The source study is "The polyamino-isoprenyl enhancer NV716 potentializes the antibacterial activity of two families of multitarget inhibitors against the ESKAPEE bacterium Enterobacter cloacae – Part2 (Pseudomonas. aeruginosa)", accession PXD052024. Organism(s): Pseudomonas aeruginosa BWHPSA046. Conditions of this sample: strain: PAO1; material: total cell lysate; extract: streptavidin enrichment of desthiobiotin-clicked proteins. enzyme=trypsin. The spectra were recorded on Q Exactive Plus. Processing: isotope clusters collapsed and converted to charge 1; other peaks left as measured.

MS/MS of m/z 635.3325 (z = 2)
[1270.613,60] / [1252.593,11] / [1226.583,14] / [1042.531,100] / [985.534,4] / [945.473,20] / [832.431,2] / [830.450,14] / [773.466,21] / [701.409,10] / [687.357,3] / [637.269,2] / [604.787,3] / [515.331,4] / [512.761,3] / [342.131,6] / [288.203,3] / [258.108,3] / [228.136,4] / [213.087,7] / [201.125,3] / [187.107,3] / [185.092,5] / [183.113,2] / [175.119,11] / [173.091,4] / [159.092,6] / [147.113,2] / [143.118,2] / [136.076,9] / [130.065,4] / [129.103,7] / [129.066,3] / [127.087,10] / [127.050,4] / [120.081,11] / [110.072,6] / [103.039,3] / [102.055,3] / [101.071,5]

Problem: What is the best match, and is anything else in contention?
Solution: GGIPDEWNLLR - 0.99

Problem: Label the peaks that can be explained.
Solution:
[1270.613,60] ? / [1252.593,11] ? / [1226.583,14] ? / [1042.531,100] y8 / [985.534,4] ? / [945.473,20] y7 / [832.431,2] ? / [830.450,14] y6 / [773.466,21] ? / [701.409,10] y5 / [687.357,3] ? / [637.269,2] ? / [604.787,3] ? / [515.331,4] y4 / [512.761,3] y8-H2O(2+) / [342.131,6] int. PDE / [288.203,3] y2 / [258.108,3] ? / [228.136,4] b3 / [213.087,7] int. PD / [201.125,3] ? / [187.107,3] ? / [185.092,5] int. PD-CO / [183.113,2] ? / [175.119,11] y1 / [173.091,4] ? / [159.092,6] imm(W) / [147.113,2] ? / [143.118,2] ? / [136.076,9] ? / [130.065,4] ? / [129.103,7] ? / [129.066,3] ? / [127.087,10] ? / [127.050,4] ? / [120.081,11] ? / [110.072,6] ? / [103.039,3] ? / [102.055,3] imm(E) / [101.071,5] ?

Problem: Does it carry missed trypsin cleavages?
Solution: No site was missed.

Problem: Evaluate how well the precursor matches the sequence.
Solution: The theoretical m/z is 635.3329, which gives an error of -0.7 ppm.

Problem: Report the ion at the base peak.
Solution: Identity of m/z 1042.531: y8 - the last 8 residues (PDEWNLLR), charge 1+.

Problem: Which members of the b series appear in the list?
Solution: b3.